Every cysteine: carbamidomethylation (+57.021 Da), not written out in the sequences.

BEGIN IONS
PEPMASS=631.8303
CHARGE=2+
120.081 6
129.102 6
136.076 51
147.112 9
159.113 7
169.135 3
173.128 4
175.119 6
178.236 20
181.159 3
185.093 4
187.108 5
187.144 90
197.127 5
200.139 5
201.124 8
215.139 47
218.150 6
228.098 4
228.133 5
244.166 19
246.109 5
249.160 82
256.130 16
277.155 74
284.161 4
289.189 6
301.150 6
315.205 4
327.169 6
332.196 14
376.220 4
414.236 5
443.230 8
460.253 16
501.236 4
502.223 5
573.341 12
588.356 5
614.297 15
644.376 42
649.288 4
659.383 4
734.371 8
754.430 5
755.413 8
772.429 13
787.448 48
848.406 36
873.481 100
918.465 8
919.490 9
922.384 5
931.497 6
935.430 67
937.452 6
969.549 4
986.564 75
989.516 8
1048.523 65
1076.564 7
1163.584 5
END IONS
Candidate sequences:
1) VSSAMGAAWLAAK (prob. 90%)
Modifications: none
Elemental formula: C56H91N15O16S
Theoretical neutral mass: 1261.6489 Da
Matched intensity: 13%
Backbone bonds with an ion: 9 of 12
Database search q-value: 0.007
Neutral mass: 1261.646 Da
Order taken from the database: A4-M5, G6-A7, W9-L10
Ions assigned:
787.448: y8
256.130: b3-H2O
147.112: y1
989.516: y10
201.124: y2-NH3
1076.564: y11
159.113: a2
129.102: y1-H2O
327.169: b4-H2O
289.189: y3
218.150: y2
200.139: y2-H2O
187.108: b2
588.356: y5
1163.584: y12
659.383: y6

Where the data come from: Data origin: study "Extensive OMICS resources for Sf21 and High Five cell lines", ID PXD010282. Organisms in this study: Spodoptera frugiperda and Trichoplusia ni. Sample details: strain: High Five; material: cells; extract: tryptic peptides, high pH reversed-phase prefractionated; method: MaxQuant Andromeda peak list, HCD FTMS. The digest was prepared with trypsin. These are deconvoluted peaks, so an ion of higher charge, the precursor included, can appear at its 1+ m/z.